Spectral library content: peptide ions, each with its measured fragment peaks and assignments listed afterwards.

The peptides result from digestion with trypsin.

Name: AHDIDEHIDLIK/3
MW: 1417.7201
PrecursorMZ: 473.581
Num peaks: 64
110.072 92 imm(H)
120.081 24
129.102 65 y1-H2O+
130.086 84 y1-NH3+
136.076 18
136.087 17
141.102 6
147.113 76 y1+
157.134 66
166.062 7
173.129 6
175.118 5
181.108 25 a2+
185.129 28
185.165 6
187.144 25 y3++
192.076 31
198.088 4
201.123 46
209.103 82 b2+
216.097 6
217.134 29
229.118 16
245.128 23
249.098 8
253.092 6
258.145 7
260.197 19 y2+
267.111 6
276.155 6
324.129 19 b3+
342.202 7 internal-IDL
358.215 7
373.279 8 y3+
381.213 87
386.204 6
404.211 7
409.674 6 b7++
412.147 5
425.245 5 y7-H2O++
430.696 5
477.209 7
481.207 7 internal-HDID
486.269 5
488.215 14
488.308 22 y4+
517.297 41
523.733 22 b9++
552.238 17 b5+
567.263 5
601.393 23 y5+
605.816 5 y10++
610.242 15
616.378 17
664.369 57
681.280 14 b6+
723.325 8
729.465 9
733.404 20
761.421 100
832.454 5
838.352 18
951.443 5
982.512 6 y8+
Probability correct: 0.99